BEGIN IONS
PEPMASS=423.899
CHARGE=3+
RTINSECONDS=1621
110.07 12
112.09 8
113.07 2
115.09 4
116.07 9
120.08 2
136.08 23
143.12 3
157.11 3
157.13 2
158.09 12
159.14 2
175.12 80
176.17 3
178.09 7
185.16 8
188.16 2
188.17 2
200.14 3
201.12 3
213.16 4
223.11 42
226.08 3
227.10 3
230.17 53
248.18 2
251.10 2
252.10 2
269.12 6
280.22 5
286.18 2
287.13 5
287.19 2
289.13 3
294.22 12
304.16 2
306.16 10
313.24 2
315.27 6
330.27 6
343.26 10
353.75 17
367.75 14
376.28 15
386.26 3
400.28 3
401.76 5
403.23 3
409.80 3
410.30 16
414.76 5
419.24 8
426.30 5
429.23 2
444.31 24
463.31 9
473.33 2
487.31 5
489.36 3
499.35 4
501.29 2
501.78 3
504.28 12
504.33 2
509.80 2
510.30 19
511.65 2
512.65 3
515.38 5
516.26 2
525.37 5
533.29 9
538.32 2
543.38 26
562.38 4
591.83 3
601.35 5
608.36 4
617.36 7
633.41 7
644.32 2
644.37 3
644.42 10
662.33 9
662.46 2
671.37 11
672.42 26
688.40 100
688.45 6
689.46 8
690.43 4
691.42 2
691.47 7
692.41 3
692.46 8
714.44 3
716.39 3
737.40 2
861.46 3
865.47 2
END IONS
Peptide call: SYK[+229.1629]ENIMR (confidence 99%)
Share of listed intensity explained: 36% | Observed mass: 1268.675 Da
Explained peaks:
175.12: y1
230.17: tag ion
223.11: a2
136.08: imm Y
510.30: y6^2+
158.09: y1-NH3
306.16: y2
533.29: y4
662.33: y5
112.09: imm R-NH3
419.24: y3
601.35: internal-K[+229.1629]EN
608.36: b3
289.13: y2-NH3
591.83: y7^2+
157.11: y1-H2O
714.44: internal-K[+229.1629]ENI
501.78: y6-NH3^2+
501.29: y6-H2O^2+
251.10: b2
516.26: y4-NH3
644.32: y5-H2O
737.40: b4

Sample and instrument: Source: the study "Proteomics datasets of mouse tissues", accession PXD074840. Sample source (organism): Mus musculus. The protease used was trypsin. Tandem mass spectra were obtained on Orbitrap Exploris 240 by means of HCD fragmentation.